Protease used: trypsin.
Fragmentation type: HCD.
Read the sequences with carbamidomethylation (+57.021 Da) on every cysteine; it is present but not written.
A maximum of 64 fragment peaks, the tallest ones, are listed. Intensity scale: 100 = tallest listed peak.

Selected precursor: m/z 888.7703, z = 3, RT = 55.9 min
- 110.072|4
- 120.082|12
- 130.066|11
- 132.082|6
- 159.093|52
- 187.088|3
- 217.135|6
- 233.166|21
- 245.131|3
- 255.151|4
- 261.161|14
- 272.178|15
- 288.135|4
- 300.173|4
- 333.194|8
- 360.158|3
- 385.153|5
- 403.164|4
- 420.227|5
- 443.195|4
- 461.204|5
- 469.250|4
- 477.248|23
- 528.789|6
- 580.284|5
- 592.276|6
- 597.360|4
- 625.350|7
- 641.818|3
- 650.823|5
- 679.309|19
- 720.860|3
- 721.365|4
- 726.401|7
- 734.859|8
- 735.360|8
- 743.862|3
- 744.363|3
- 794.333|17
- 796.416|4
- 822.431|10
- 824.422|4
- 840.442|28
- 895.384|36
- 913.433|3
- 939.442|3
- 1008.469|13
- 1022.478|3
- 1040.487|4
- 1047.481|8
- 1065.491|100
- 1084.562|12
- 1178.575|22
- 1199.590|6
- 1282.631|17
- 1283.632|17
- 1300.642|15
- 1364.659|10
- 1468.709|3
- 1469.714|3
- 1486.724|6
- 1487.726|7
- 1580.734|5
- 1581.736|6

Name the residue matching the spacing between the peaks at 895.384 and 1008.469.
The residue matching the gap of 113.085 is leucine or isoleucine (L/I), residue mass 113.084.

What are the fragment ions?
110.072 is imm. H; 120.082 is imm. F; 159.093 is imm. W; 217.135 is int. PF-CO; 233.166 is a2; 245.131 is int. PF; 261.161 is b2; 272.178 is int. WI-CO; 288.135 is int. TW; 300.173 is int. WI; 333.194 is y2; 360.158 is int. PFN(deam); 385.153 is int. N(deam)TW-H2O; 403.164 is int. N(deam)TW; 420.227 is y3; 461.204 is int. PFN(deam)T; 469.250 is b8(2+); 477.248 is y4; 592.276 is y5; 625.350 is b5; 641.818 is b11-H2O(2+); 650.823 is b11(2+); 679.309 is y6; 726.401 is b6; 734.859 is b12-H2O(2+); 735.360 is b12-H2O(2+)+i; 743.862 is b12(2+); 744.363 is b12(2+)+i; 794.333 is y7; 822.431 is b7-H2O; 840.442 is b7; 895.384 is y8; 1008.469 is y9; 1047.481 is y10-H2O; 1065.491 is y10; 1084.562 is b9; 1178.575 is y11; 1199.590 is b10; 1282.631 is b11-H2O; 1283.632 is b11-H2O+i; 1300.642 is b11; 1364.659 is y12; 1468.709 is b12-H2O; 1469.714 is b12-H2O+i; 1486.724 is b12; 1487.726 is b12+i; 1580.734 is y14; 1581.736 is y14+i

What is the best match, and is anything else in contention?
FIVQHTNPFN(deam)TWIGLTDSDGSWK [very strong]